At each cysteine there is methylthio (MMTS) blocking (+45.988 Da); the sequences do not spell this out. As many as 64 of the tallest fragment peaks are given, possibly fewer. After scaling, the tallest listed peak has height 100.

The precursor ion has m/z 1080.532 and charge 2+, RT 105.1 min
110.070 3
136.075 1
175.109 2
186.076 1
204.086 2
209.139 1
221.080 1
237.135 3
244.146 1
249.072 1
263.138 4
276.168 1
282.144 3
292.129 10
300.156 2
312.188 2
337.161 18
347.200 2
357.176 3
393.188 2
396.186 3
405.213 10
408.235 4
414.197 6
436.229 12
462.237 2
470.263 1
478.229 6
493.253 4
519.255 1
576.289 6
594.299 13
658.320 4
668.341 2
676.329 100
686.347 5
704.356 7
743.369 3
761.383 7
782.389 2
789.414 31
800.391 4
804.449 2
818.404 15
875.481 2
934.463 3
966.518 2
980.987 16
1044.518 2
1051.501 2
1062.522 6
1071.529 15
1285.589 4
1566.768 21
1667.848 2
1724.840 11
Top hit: AQHVGTPIASFTQM[+15.9949]AWAATR
Confidence: high
PTMs: oxidation on M14
Molecular formula: C95H146N28O28S
Bond coverage: 11 of 19
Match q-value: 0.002
Organism: Heligmosomoides polygyrus
Order taken from the database: A1-Q2, P7-I8, S10-F11, T12-M14, A15-A17, T19-R20
Peak identities: imm H (110.070) | y2 (276.168) | b3 (337.161) | y3 (347.200) | a4 (408.235) | b4 (436.229) | b5 (493.253) | b6-H2O (576.289) | b6 (594.299) | y6-NH3 (658.320) | b14++ (743.369) | b8 (804.449) | b9 (875.481) | y18++ (980.987) | y9 (1051.501) | precursor-H2O++ (1071.529) | y11 (1285.589) | y14 (1566.768) | y15 (1667.848) | y16 (1724.840)

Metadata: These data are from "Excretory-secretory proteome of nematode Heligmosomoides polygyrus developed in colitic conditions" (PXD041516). Derived from Heligmosomoides polygyrus bakeri. Experimental condition: material: excretory-secretory products; time: L4 stage (6 days post infection). The peptides come from proteins digested with trypsin. For these measurements the instrument was LTQ Orbitrap Elite.